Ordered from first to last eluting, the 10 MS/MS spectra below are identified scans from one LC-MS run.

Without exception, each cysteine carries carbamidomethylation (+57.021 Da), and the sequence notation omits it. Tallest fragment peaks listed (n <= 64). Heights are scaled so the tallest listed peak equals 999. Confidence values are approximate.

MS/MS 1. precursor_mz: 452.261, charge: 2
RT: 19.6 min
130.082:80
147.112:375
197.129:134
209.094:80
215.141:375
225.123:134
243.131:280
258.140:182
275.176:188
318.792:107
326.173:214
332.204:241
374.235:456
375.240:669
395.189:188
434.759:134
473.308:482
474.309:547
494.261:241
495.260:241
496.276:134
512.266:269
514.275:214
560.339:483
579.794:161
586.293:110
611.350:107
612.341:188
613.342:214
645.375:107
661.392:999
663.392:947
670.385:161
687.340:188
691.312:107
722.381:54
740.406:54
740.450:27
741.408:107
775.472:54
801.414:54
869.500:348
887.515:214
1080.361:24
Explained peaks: 147.112 -> y1 +K, 275.176 -> y2 +Q, 374.235 -> y3 +V, 473.308 -> y4 +V, 560.339 -> y5 +S, 661.392 -> y6 +T, 243.131 -> b2 +EL, 258.140 -> y2-NH3, 225.123 -> b2-H2O, 326.173 -> b3-H2O, 512.266 -> b5-H2O, 611.350 -> b6-H2O, 215.141 -> a2
ID: ELTSVVQK, probability 0.99
Calculated monoisotopic mass: 902.5073 Da; Stretches of unproven order: E1-L2

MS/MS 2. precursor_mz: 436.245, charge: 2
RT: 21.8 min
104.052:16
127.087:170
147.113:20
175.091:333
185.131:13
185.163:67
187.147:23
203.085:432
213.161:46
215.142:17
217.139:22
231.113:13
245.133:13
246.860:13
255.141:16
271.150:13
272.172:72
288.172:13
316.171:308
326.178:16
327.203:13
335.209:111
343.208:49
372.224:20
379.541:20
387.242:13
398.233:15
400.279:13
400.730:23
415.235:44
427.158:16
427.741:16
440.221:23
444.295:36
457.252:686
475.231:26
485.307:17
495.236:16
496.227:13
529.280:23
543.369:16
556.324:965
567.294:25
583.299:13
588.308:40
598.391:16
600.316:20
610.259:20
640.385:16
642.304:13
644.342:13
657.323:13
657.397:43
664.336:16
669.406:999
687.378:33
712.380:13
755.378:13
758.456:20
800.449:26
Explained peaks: 272.172 -> y2 +PR, 343.208 -> y3 +A, 457.252 -> y4 +N, 556.324 -> y5 +V, 669.406 -> y6 +I, 335.209 -> y6++, 800.449 -> y7 +M, 400.730 -> y7++, 203.085 -> b2 +AM, 316.171 -> b3 +I, 415.235 -> b4 +V, 529.280 -> b5 +N, 600.316 -> b6 +A, 255.141 -> y2-NH3, 326.178 -> y3-NH3, 440.221 -> y4-NH3, 583.299 -> b6-NH3, 175.091 -> a2, 288.172 -> a3, 387.242 -> a4, 185.163 -> internal-IV-CO, 213.161 -> internal-IV, 217.139 -> internal-MI-CO, 245.133 -> internal-MI, 327.203 -> internal-IVN, 104.052 -> immonium M
ID: AMIVNAPR, probability 0.99
Calculated monoisotopic mass: 870.4746 Da; Stretches of unproven order: P7-R8

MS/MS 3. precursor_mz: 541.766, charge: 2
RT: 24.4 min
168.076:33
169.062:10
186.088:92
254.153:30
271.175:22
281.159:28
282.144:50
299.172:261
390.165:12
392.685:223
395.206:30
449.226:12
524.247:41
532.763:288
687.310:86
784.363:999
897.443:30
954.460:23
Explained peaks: 395.206 -> y3 +YGR, 524.247 -> y4 +E, 687.310 -> y5 +Y, 784.363 -> y6 +P, 392.685 -> y6++, 897.443 -> y7 +I, 449.226 -> y7++, 186.088 -> b2 +QG, 299.172 -> b3 +I, 168.076 -> b2-H2O, 169.062 -> b2-NH3, 281.159 -> b3-H2O, 282.144 -> b3-NH3, 271.175 -> a3, 532.763 -> p-H2O++, 390.165 -> internal-PYE
ID: QGIPYEYGR, probability 0.99
Calculated monoisotopic mass: 1081.5193 Da; Stretches of unproven order: Q1-G2, Y7-R9

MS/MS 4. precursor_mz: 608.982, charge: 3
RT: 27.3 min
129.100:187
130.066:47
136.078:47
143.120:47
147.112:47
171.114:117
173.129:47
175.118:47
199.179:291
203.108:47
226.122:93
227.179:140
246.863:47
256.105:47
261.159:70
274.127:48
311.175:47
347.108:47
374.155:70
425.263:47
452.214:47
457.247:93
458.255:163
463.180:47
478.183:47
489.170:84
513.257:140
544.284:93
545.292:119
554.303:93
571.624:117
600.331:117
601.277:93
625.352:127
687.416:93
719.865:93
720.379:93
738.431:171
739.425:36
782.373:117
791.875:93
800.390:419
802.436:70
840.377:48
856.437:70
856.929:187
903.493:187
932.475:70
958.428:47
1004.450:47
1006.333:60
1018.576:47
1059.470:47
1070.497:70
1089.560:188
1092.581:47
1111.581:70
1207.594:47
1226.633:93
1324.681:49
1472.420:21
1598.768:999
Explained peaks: 175.118 -> y1 +R, 425.263 -> y3 +HL, 554.303 -> y4 +E, 625.352 -> y5 +A, 738.431 -> y6 +I, 1324.681 -> y11, 719.865 -> y12++ +N, 1598.768 -> y13 +C, 856.437 -> y14++ +I, 227.179 -> b2 +II, 1092.581 -> y9-H2O, 1207.594 -> y10-H2O, 1070.497 -> b9-NH3, 199.179 -> a2
ID: IICNVDEKDIAEHLR, probability 0.99
Calculated monoisotopic mass: 1823.9200 Da; Stretches of unproven order: V5-D9, H13-L14

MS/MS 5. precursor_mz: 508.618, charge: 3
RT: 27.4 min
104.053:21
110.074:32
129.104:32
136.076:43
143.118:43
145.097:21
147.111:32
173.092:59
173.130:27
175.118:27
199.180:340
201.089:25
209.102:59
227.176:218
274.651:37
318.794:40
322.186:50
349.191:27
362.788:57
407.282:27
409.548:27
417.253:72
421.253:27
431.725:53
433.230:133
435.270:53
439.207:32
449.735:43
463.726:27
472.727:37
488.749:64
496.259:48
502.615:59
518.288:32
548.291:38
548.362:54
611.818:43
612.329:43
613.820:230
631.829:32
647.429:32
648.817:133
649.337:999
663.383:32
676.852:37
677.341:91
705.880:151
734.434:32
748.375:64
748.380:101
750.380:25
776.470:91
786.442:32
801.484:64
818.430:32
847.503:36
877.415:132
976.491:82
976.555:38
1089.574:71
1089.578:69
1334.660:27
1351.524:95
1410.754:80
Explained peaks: 175.118 -> y1 +R, 417.253 -> y3 +NK, 548.291 -> y4 +M, 274.651 -> y4++, 677.341 -> y5 +E, 748.375 -> y6 +A, 877.415 -> y7 +E, 439.207 -> y7++, 976.491 -> y8 +V, 488.749 -> y8++, 1089.574 -> y9 +L, 613.820 -> y10++ +H, 409.548 -> y10+++, 649.337 -> y11++ +A, 433.230 -> y11+++, 1410.754 -> y12 +L, 705.880 -> y12++, 227.176 -> b2 +LL, 435.270 -> b4 +AH, 548.362 -> b5 +L, 647.429 -> b6 +V, 776.470 -> b7 +E, 847.503 -> b8 +A, 976.555 -> b9 +E, 1089.578 -> b10-H2O, 199.180 -> a2, 502.615 -> p-H2O+++, 173.092 -> internal-EA-CO, 201.089 -> internal-EA, 209.102 -> internal-AH, 322.186 -> internal-LAH, 421.253 -> internal-AHLV, 104.053 -> immonium M, 110.074 -> immonium H
ID: LLAHLVEAEMNKR, probability 0.99
Calculated monoisotopic mass: 1522.8290 Da; Stretches of unproven order: N11-K12

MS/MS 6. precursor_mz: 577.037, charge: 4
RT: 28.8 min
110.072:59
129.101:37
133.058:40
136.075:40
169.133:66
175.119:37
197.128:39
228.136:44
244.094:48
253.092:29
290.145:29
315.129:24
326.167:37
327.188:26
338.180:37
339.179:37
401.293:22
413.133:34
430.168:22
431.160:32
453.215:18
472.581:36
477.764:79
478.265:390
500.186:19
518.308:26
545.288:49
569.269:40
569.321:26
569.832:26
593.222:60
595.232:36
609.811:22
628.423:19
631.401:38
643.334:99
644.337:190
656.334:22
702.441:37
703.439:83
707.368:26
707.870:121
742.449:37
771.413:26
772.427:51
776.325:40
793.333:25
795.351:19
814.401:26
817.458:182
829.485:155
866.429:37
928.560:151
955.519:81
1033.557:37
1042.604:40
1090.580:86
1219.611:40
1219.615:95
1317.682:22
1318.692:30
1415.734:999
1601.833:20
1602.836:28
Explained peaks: 175.119 -> y1 +R, 338.180 -> y2 +Y, 643.334 -> y5 +PAH, 771.413 -> y6 +K, 707.368 -> y12++, 244.094 -> b2 +DQ, 315.129 -> b3 +A, 593.222 -> b5 +DY, 793.333 -> b7 +IS, 413.133 -> b4-NH3, 776.325 -> b7-NH3, 110.072 -> immonium H, 136.075 -> immonium Y
ID: DQADYISVPVEGPYKPAHYR, probability 0.90
Calculated monoisotopic mass: 2304.1175 Da; Stretches of unproven order: D1-Q2, D4-Y5, I6-S7, P9-Y14, P16-H18

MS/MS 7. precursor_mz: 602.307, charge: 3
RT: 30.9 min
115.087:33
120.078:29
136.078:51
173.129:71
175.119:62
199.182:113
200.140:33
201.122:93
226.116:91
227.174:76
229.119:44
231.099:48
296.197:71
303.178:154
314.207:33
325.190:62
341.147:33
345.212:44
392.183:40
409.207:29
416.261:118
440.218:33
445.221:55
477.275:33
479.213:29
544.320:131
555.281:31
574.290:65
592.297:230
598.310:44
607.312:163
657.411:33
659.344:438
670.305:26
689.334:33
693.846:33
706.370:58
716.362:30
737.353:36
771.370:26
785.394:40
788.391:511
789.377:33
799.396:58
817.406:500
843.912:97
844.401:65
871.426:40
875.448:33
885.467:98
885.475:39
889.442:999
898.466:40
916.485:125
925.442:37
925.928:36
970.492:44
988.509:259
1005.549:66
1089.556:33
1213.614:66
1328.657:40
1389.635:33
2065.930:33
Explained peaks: 175.119 -> y1 +R, 303.178 -> y2 +Q, 416.261 -> y3 +I, 544.320 -> y4 +Q, 659.344 -> y5 +D, 788.391 -> y6 +E, 889.442 -> y7 +T, 445.221 -> y7++, 988.509 -> y8 +V, 1213.614 -> y10 +PQ, 607.312 -> y10++, 1328.657 -> y11 +D, 201.122 -> b2 +LS, 314.207 -> b3 +I, 477.275 -> b4 +Y, 592.297 -> b5 +D, 817.406 -> b7 +PQ, 916.485 -> b8 +V, 1389.635 -> b12, 771.370 -> y6-NH3, 871.426 -> y7-H2O, 970.492 -> y8-H2O, 598.310 -> y10-H2O++, 737.353 -> y12-H2O++, 296.197 -> b3-H2O, 574.290 -> b5-H2O, 799.396 -> b7-H2O, 898.466 -> b8-H2O, 173.129 -> a2, 231.099 -> internal-TE, 325.190 -> internal-PQV, 341.147 -> internal-DPQ, 392.183 -> internal-IYD, 479.213 -> internal-SIYD, 555.281 -> internal-PQVTE, 670.305 -> internal-PQVTED, 136.078 -> immonium Y
ID: LSIYDPQVTEDQIQR, probability 0.99
Calculated monoisotopic mass: 1803.9003 Da; Stretches of unproven order: L1-S2, P6-Q7

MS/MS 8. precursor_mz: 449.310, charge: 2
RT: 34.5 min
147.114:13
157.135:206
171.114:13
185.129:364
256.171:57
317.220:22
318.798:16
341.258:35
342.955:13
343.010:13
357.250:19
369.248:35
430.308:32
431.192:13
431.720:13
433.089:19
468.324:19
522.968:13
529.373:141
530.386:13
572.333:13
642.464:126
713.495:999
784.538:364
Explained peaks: 147.114 -> y1 +K, 317.220 -> y3 +GI, 430.308 -> y4 +L, 529.373 -> y5 +V, 642.464 -> y6 +I, 713.495 -> y7 +A, 357.250 -> y7++, 784.538 -> y8 +A, 185.129 -> b2 +LA, 369.248 -> b4 +AI, 468.324 -> b5 +V, 157.135 -> a2, 341.258 -> a4, 171.114 -> internal-LG
ID: LAAIVLGIK, probability 0.99
Calculated monoisotopic mass: 896.6059 Da; Stretches of unproven order: G7-I8

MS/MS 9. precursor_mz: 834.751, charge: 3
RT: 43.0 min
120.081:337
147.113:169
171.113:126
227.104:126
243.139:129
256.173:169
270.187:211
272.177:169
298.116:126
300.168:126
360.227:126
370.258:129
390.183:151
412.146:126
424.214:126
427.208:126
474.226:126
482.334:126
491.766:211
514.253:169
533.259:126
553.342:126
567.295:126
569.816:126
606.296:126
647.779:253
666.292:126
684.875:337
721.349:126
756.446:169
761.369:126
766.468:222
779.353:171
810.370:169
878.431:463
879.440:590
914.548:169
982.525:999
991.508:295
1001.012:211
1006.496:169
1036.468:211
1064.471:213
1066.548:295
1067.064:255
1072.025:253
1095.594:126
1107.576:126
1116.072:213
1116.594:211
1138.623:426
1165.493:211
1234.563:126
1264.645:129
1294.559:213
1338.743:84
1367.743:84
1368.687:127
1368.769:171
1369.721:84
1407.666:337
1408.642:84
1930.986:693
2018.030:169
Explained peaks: 147.113 -> y1 +K, 982.525 -> y8, 491.766 -> y8++, 1095.594 -> y9 +I, 256.173 -> b2 +RV, 1036.468 -> b8, 1165.493 -> b9 +E, 1294.559 -> b10 +E, 647.779 -> b10++, 120.081 -> b2-NH3++, 360.227 -> internal-VFI
ID: RVFIMDNCEELIPEYLSFVK, probability 0.90
Calculated monoisotopic mass: 2501.2335 Da; Stretches of unproven order: R1-V2, F3-C8, P13-V19

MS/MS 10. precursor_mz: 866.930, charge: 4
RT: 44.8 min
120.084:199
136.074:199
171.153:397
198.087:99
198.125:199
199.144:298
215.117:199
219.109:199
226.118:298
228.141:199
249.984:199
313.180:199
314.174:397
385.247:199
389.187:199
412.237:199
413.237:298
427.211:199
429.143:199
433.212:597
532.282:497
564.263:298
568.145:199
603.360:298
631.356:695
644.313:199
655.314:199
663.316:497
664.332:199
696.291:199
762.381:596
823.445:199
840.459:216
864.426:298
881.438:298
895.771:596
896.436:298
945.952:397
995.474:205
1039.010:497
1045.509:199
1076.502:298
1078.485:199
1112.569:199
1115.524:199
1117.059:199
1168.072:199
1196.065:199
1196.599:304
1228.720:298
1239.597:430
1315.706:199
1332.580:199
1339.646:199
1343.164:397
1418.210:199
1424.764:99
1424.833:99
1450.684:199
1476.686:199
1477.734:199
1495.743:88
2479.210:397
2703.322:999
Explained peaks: 864.426 -> y7, 881.438 -> y15++, 945.952 -> y16++ +E, 995.474 -> y17++ +V, 1039.010 -> y18++ +S, 1117.059 -> y20++ +GV, 1196.065 -> y22++ +GT, 1239.597 -> y23++ +S, 2703.322 -> y25 +PQ, 199.144 -> b2 +VV, 314.174 -> b3 +D, 413.237 -> b4 +V, 631.356 -> b6 +FA, 762.381 -> b7 +M, 1076.502 -> y9-NH3, 1343.164 -> y25-H2O++
ID: VVDVFAMPQSGTGVSVEAVDHVFQTNMLDMLK, probability 0.90
Calculated monoisotopic mass: 3463.6826 Da; Stretches of unproven order: F5-A6, P8-Q9, G11-T12, G13-V14, A18-T25, N26-K32

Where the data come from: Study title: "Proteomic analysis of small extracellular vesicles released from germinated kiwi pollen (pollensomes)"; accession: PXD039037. The origin of the sample is Actinidia chinensis. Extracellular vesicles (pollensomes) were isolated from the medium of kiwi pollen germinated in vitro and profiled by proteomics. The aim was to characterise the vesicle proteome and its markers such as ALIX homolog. Recorded for this sample: material: extracellular vesicles from pollen; treatment: germinated pollen; medium: germination medium (10% sucrose, boric acid, calcium nitrate). Enzyme used for proteolysis: trypsin. The data come from TripleTOF 6600.